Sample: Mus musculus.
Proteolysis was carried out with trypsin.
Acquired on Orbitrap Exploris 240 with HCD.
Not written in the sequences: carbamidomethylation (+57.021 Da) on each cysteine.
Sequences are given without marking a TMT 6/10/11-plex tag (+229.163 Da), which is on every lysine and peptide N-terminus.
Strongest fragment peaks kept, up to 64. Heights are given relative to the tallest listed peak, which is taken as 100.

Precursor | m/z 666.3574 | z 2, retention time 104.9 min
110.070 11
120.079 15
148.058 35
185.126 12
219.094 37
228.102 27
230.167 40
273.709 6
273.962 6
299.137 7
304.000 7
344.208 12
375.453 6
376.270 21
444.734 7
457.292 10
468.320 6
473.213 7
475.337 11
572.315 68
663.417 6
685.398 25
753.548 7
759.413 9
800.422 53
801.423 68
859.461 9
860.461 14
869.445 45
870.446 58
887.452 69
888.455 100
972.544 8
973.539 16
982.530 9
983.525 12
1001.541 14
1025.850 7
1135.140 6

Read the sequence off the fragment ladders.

Neutral precursor mass: 1330.700 Da, from m/z 666.3574 at charge 2+.

b ladder, read from the N-terminal end, beginning with a proton (1.007):
b1 344.208: +343.201 = N with the terminal +229.16
b2 457.292: +113.084 = L/I
b3 572.315: +115.023 = D
b4 685.398: +113.083 = L/I
b5 800.422: +115.024 = D
b6 887.452: +87.030 = S
From the final b ion to the whole peptide (MH+ minus water): 426.24 = a gap of unknown composition

Together the steps give NLDLDS[gap 426.24], with each open stretch written as its mass. Leu and Ile weigh the same, so both are written L.

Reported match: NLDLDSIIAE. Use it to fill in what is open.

426.24 = IIAE (calculated 426.248)
Calculated mass 1330.718 Da; observed 1330.700 Da.

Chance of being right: 99%
Peak assignments: 148.058 is y1, 185.126 is int IA, 219.094 is y2, 230.167 is tag ion, 344.208 is b1, 457.292 is b2, 572.315 is b3, 685.398 is b4, 800.422 is b5, 859.461 is a6, 869.445 is b6-H2O, 887.452 is b6, 982.530 is b7-H2O, 983.525 is b7-H2O isotope